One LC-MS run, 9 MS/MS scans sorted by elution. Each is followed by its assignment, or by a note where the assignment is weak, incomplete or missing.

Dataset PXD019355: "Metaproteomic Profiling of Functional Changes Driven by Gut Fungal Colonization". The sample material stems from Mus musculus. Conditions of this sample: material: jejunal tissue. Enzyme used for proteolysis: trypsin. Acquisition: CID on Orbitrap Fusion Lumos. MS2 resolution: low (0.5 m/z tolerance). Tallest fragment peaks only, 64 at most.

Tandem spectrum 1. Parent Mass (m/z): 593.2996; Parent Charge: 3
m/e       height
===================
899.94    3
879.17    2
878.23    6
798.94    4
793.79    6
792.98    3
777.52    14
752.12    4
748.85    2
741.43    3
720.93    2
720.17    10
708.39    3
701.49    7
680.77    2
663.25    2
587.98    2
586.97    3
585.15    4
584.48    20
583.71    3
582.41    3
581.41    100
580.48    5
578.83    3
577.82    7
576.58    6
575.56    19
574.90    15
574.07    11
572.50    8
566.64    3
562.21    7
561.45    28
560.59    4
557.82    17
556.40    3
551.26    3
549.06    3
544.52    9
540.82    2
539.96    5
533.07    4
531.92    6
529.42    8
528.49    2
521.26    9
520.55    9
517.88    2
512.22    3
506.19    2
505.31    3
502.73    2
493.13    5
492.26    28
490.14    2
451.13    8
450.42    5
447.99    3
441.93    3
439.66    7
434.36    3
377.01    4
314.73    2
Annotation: 377.01 [y(3) +TTR], 663.25 [y(6) +SQA], 720.17 [y(7) +G], 878.23 [y(9) +TG], 574.07 [b(3) +(tmt)-SEQ], 492.26 [b(7)-H2O^2], 520.55 [b(8)-H2O^2], 879.17 [y(9) isotope]
Rank 1: (tmt)-SEQPQTTGGSQATTR, 90%
Formula: C68[13C]4H121N22[15N]O29
Calculated monoisotopic mass: 1776.8805 Da
Share of listed intensity explained: 15%
Backbone bonds with an ion: 5 of 14
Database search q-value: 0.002
Protein: Ladinin-1 (Lad1, P57016)

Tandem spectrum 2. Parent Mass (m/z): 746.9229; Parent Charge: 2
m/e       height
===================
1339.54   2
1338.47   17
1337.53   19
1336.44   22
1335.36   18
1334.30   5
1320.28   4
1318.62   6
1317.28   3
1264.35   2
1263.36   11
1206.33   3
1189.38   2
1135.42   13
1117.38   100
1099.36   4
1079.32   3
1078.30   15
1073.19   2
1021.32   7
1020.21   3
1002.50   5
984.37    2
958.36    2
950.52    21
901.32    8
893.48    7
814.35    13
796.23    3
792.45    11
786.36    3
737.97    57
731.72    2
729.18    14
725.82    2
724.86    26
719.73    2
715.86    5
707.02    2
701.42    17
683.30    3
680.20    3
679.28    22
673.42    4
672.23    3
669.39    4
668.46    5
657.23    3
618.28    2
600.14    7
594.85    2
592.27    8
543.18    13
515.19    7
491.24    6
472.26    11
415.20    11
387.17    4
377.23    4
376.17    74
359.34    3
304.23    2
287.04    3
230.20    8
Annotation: 376.17 [y(1) +K(tmt)], 491.24 [y(2) +D], 592.27 [y(3) +T], 679.28 [y(4) +S], 792.45 [y(5) +L], 893.48 [y(6) +T], 950.52 [y(7) +G], 1021.32 [y(8) +A], 1078.30 [y(9) +G], 287.04 [b(1) +(tmt)-G], 415.20 [b(2) +Q], 472.26 [b(3) +G], 543.18 [b(4) +A], 600.14 [b(5) +G], 701.42 [b(6) +T], 814.35 [b(7) +L], 901.32 [b(8) +S], 1002.50 [b(9) +T], 1117.38 [b(10) +D], 683.30 [b(6)-H2O], 796.23 [b(7)-H2O], 984.37 [b(9)-H2O], 1099.36 [b(10)-H2O], 387.17 [a(2)], 515.19 [a(4)], 786.36 [a(7)], 737.97 [precursor-H2O^2], 377.23 [y(1) isotope], 680.20 [y(4) isotope], 1079.32 [y(9) isotope]
Rank 1: (tmt)-GQGAGTLSTDK(tmt), 99%
Formula: C57[13C]8H111N15[15N]2O22
Calculated monoisotopic mass: 1491.8299 Da
Share of listed intensity explained: 68%
Backbone bonds with an ion: 10 of 10
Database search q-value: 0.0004
Protein: Cysteine and glycine-rich protein 1 (Csrp1, P97315)

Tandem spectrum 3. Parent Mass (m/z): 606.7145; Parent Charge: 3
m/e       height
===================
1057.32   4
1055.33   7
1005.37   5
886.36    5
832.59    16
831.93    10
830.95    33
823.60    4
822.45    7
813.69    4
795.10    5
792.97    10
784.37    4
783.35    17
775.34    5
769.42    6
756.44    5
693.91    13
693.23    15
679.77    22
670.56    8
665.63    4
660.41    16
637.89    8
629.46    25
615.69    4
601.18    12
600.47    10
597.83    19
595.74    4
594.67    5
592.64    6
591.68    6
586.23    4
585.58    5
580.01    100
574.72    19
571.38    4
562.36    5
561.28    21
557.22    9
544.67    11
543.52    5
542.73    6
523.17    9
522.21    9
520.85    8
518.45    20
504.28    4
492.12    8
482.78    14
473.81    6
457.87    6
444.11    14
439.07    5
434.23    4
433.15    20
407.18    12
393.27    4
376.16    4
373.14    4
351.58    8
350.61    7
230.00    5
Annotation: 376.16 [y(1) +K(tmt)], 433.15 [y(2) +G], 561.28 [y(3) +Q], 660.41 [y(4) +V], 775.34 [y(5) +D], 1005.37 [y(7) +TE], 813.69 [b(3) +(tmt)-K(tmt)LI], 407.18 [b(3)^2], 522.21 [b(5)^2 +TE], 580.01 [b(6)^2 +D], 629.46 [b(7)^2 +V], 693.23 [b(8)^2 +Q], 434.23 [y(2) isotope], 562.36 [y(3) isotope]
Rank 1: (tmt)-K(tmt)LITEDVQGK(tmt), 99%
Formula: C73[13C]12H147N16[15N]3O23
Calculated monoisotopic mass: 1817.1231 Da
Share of listed intensity explained: 36%
Backbone bonds with an ion: 6 of 9
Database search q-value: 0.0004

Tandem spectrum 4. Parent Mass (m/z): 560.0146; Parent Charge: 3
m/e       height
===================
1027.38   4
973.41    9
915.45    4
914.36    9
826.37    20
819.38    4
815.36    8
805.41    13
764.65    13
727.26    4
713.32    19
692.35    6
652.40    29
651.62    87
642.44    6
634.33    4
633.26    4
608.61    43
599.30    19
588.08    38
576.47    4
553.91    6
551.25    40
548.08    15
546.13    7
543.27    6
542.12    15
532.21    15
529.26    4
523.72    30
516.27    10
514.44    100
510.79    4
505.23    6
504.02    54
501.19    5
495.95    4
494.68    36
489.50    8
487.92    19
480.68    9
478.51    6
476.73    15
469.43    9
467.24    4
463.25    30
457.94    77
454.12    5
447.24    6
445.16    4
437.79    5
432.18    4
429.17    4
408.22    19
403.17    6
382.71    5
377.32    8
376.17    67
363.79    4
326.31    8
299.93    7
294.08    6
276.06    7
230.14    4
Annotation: 376.17 [y(1) +K(tmt)], 651.62 [y(3) +FQ], 764.65 [y(4) +L], 815.36 [b(7)], 408.22 [b(7)^2], 914.36 [b(8) +V], 457.94 [b(8)^2], 514.44 [b(9)^2 +L], 588.08 [b(10)^2 +F], 377.32 [y(1) isotope], 915.45 [b(8) isotope]
Rank 1: (tmt)-ATLASAAVLFQK(tmt), 75%

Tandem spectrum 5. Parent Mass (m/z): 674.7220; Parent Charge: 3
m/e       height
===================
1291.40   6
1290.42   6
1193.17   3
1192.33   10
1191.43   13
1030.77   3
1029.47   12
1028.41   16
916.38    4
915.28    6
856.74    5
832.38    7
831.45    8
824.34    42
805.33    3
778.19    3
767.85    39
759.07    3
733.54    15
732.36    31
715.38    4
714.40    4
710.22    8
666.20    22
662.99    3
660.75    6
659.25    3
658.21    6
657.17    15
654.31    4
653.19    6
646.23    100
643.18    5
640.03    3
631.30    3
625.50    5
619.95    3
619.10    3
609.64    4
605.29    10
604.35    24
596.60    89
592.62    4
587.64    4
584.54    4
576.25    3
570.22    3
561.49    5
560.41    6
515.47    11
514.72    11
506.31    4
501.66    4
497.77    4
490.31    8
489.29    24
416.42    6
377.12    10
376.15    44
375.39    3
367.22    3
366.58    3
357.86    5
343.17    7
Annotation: 376.15 [y(1) +K(tmt)], 489.29 [y(2) +L], 604.35 [y(3) +D], 732.36 [y(4) +Q], 831.45 [y(5) +V], 497.77 [y(6)^2 +Y], 343.17 [b(1) +(tmt)-I], 570.22 [b(3) +LN], 1028.41 [b(7)], 514.72 [b(7)^2], 1191.43 [b(8) +Y], 596.60 [b(8)^2], 646.23 [b(9)^2 +V], 767.85 [b(11)^2 +QD], 824.34 [b(12)^2 +L], 714.40 [y(4)-H2O], 377.12 [y(1) isotope], 490.31 [y(2) isotope], 605.29 [y(3) isotope], 733.54 [y(4) isotope], 1029.47 [b(7) isotope], 1192.33 [b(8) isotope]
Rank 1: (tmt)-ILNSEELYVQDLK(tmt), 99%
Formula: C86[13C]8H154N18[15N]2O28
Calculated monoisotopic mass: 2021.1451 Da
Share of listed intensity explained: 71%
Backbone bonds with an ion: 8 of 12
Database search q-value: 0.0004
Protein: Apolipoprotein B-100 (Apob, E9Q414)

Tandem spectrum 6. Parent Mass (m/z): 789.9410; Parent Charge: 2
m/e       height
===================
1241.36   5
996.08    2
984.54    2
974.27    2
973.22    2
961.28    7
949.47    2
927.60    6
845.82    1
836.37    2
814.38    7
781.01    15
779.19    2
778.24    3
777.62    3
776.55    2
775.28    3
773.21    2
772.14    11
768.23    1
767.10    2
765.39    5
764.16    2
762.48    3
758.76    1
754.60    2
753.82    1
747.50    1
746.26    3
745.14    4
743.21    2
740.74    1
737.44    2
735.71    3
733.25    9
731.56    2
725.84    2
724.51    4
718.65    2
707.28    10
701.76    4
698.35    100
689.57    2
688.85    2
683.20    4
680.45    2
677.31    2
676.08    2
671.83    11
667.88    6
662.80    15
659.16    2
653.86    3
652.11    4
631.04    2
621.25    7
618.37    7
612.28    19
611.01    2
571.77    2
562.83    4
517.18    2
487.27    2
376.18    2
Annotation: 652.11 [y(7)], 765.39 [y(8) +L], 618.37 [b(4)], 814.38 [b(6) +PV], 927.60 [b(7) +L], 698.35 [b(5)-NH3], 781.01 [precursor-H2O^2]
Rank 1: (tmt)-GLSMPVLGGTVTAF, 90%
Formula: C69[13C]4H120N15[15N]O20S
Calculated monoisotopic mass: 1577.8690 Da
Share of listed intensity explained: 41%
Backbone bonds with an ion: 3 of 13
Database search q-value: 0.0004
Protein: Cholinesterase (Bche, Q03311)

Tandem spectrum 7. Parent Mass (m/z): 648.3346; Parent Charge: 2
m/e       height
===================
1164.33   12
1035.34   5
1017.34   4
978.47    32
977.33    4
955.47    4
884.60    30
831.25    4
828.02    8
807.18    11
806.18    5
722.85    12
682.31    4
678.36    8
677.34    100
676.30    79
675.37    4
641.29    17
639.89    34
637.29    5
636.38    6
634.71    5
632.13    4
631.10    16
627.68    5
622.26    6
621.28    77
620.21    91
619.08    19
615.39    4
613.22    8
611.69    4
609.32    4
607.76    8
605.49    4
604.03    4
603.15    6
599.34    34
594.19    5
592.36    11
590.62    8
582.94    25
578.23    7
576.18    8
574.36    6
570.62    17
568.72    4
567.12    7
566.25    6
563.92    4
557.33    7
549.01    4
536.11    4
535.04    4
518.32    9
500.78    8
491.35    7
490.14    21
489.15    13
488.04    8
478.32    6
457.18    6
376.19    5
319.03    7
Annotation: -
Rank 1: not identified

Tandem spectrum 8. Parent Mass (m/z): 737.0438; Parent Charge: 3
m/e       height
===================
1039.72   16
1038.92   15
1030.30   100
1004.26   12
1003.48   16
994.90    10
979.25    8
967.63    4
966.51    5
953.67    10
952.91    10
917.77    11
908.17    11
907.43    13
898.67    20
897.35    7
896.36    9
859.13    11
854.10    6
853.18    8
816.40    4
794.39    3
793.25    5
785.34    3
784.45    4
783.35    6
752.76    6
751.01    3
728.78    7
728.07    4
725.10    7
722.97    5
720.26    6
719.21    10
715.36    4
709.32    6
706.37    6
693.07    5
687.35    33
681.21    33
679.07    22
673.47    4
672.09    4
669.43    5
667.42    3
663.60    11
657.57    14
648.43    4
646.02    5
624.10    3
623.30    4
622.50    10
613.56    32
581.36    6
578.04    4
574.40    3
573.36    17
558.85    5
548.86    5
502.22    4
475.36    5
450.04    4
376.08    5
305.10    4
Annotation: 305.10 [y(3) +TAN], 706.37 [y(6) +QC(cam)I], 853.18 [y(7) +F], 966.51 [y(8) +L], 502.22 [b(3) +(tmt)-SQG], 573.36 [b(4) +A], 783.35 [b(6) +PL], 898.67 [b(7) +D], 622.50 [b(10)^2 +PTF], 679.07 [b(11)^2 +L], 896.36 [b(14)^2 +FQC(cam)], 952.91 [b(15)^2 +I], 1003.48 [b(16)^2 +T], 1038.92 [b(17)^2 +A], 613.56 [b(10)-H2O^2], 1030.30 [b(17)-H2O^2], 574.40 [b(4) isotope], 854.10 [y(7) isotope]
Rank 1: (tmt)-SQGAPLDPTFLFQC(cam)ITAN, 90%
Formula: C96[13C]4H154N23[15N]O30S
Calculated monoisotopic mass: 2208.1088 Da
Share of listed intensity explained: 45%
Backbone bonds with an ion: 11 of 17
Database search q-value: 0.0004
Protein: Cytochrome P450 2B10 (Cyp2b10, P12791)

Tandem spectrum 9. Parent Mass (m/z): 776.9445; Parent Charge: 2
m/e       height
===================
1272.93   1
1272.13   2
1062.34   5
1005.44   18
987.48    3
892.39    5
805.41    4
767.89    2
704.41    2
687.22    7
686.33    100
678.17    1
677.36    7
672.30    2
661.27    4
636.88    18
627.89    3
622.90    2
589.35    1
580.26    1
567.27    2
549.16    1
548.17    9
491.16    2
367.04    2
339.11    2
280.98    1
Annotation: 491.16 [y(4)], 548.17 [y(5) +G], 661.27 [y(6) +I], 805.41 [b(5)], 892.39 [b(6) +S], 1005.44 [b(7) +I], 1062.34 [b(8) +G], 686.33 [b(4)-H2O], 987.48 [b(7)-H2O], 767.89 [precursor-H2O^2], 549.16 [y(5) isotope], 687.22 [b(4)-H2O isotope]
Rank 1: (tmt)-VLFDTSIGPLVY, 99%
Formula: C72[13C]4H118N13[15N]O20
Calculated monoisotopic mass: 1551.8751 Da
Share of listed intensity explained: 78%
Backbone bonds with an ion: 4 of 11
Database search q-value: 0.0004
Protein: Sucrase-isomaltase, intestinal (Sis, F8VQM5)